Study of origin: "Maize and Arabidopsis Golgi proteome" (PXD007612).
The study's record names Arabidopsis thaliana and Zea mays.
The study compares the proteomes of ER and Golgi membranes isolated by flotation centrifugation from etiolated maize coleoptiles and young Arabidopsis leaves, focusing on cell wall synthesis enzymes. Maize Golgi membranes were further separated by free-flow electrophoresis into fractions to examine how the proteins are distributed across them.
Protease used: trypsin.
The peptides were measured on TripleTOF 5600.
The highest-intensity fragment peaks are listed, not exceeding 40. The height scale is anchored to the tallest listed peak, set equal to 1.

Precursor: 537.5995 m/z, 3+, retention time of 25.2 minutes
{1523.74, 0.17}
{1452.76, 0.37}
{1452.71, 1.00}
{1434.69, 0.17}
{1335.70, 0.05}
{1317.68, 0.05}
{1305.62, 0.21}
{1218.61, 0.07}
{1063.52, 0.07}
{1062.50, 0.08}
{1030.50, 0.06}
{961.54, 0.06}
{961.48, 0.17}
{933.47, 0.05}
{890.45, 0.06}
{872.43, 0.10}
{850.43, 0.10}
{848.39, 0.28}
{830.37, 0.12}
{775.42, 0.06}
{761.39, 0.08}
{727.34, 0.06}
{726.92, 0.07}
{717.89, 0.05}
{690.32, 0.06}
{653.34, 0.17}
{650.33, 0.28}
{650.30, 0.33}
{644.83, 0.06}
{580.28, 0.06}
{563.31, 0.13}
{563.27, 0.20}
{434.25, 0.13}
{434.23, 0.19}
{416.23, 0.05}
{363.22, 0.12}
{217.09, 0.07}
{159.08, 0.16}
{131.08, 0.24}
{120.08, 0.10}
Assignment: SAFSRPDSLSEATSR 0.99
Chemical formula: C66H107N21O26
Mass error: +4.4 ppm
Matched intensity: 68%
Protein: PRA1 family protein (PRA1B4_2, A0A3L6FLD5)
Location: 68-82
Protein's organism: Zea mays
Neutral mass: 1609.777 Da
Order taken from the database: P6-D7, A12-R15
Fragment ions:
imm. F: 120.08
a2: 131.08
int SE: 217.09
y4-18: 416.23
y4: 434.23
y5: 563.27
b11-18^2: 580.28
y12-17^2: 644.83
y6: 650.30
y12^2: 653.34
b7: 761.39
b8-18: 830.37
b8: 848.39
y8: 850.43
a9: 933.47
b9: 961.48
b10-18: 1030.50
y10: 1062.50
y11: 1218.61
y12: 1305.62
y13-18: 1434.69
y13: 1452.71
y14: 1523.74